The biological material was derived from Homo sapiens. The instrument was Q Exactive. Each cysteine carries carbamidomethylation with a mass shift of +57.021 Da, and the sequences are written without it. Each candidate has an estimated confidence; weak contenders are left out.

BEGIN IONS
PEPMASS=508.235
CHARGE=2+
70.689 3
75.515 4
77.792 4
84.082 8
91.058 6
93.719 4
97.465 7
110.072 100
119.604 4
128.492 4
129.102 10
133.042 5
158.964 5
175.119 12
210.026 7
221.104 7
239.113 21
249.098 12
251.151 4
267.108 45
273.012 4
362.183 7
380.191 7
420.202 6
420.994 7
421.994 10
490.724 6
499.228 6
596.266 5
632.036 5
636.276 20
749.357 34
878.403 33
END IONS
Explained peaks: nothing assigned
Ranking: unidentified